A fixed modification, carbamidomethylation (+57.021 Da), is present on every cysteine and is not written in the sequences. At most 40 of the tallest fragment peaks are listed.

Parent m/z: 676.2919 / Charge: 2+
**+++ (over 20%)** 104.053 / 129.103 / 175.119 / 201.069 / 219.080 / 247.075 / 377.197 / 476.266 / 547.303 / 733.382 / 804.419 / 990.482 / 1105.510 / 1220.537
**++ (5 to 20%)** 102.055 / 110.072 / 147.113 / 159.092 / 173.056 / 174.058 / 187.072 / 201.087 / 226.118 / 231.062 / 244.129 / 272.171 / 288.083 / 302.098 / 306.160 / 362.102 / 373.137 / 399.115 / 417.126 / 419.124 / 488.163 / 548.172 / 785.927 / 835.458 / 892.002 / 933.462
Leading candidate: MDDGEAWAVAMR, 0.99
PTMs: none
Precursor mass error: -0.3 ppm
Matched intensity: 84%
Bonds covered: 11 of 11
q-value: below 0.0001
Observed mass: 1350.569 Da
Residues whose order the peaks leave open: none
Assignments: y1 (175.119) | y2 (306.160) | y3 (377.197) | y4 (476.266) | y5 (547.303) | y6 (733.382) | y7 (804.419) | y8 (933.462) | y9 (990.482) | y10 (1105.510) | y11 (1220.537) | b2 (247.075) | b3 (362.102) | b4 (419.124) | b5 (548.172) | a2 (219.080) | int. DG (173.056) | int. GE (187.072) | int. EA (201.087) | int. DD (231.062) | int. DDG (288.083) | int. DGE (302.098) | int. DGEA (373.137) | int. DDGE (417.126) | E immonium (102.055) | M immonium (104.053) | W immonium (159.092)

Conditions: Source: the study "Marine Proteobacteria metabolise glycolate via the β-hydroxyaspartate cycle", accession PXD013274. Sample: Paracoccus denitrificans PD1222. Sample details: strain: PD1222; material: cells; time: mid-exponential phase; extract: SDS lysate, tryptic peptides (SP3). Enzyme: trypsin. Instrument of acquisition: Q Exactive.